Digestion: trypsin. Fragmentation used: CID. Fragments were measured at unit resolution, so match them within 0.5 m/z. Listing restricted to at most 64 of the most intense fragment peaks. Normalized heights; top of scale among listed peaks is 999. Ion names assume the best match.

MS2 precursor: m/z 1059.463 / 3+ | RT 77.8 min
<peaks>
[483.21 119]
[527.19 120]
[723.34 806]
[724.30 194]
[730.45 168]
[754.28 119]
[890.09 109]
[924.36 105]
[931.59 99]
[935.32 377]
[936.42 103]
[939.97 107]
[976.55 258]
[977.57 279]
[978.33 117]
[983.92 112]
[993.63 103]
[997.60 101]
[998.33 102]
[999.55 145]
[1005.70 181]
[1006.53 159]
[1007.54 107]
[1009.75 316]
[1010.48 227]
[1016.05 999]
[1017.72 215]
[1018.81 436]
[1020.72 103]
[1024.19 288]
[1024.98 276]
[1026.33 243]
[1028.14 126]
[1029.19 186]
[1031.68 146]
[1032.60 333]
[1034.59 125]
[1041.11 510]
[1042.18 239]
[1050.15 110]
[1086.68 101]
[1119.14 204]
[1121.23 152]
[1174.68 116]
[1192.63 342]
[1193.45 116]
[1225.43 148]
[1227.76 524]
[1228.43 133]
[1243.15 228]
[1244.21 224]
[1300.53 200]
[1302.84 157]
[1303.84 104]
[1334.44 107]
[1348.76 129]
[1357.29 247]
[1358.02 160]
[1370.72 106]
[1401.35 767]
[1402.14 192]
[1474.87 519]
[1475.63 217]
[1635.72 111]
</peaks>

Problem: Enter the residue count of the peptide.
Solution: It has 28 residues.

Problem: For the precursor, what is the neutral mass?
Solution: 3175.367 Da, i.e. (m/z − 1.00728) × 3.

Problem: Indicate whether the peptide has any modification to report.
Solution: Yes. Modification(s): carbamidomethylation on C18 and carbamidomethylation on C26.

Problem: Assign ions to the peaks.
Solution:
m/z 1016.05: y27+++
m/z 723.34: y6
m/z 1401.35: y25++
m/z 1227.76: b22++
m/z 1474.87: y26++
m/z 935.32: y8
m/z 1192.63: y21++
m/z 976.55: y17++
m/z 1026.33: y18++
m/z 1243.15: y22++
m/z 1119.14: y20++
m/z 1300.53: y23++
m/z 724.30: y6 isotope
m/z 1358.02: y24++
m/z 1225.43: b11
m/z 1348.76: y24-H2O++
m/z 527.19: y4
m/z 936.42: y8 isotope

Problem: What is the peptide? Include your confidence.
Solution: MPFSDNTFDAVYAIEATC(cam)HAPDPVGC(cam)YK
Confidence: firm, 99%
Next best: nothing close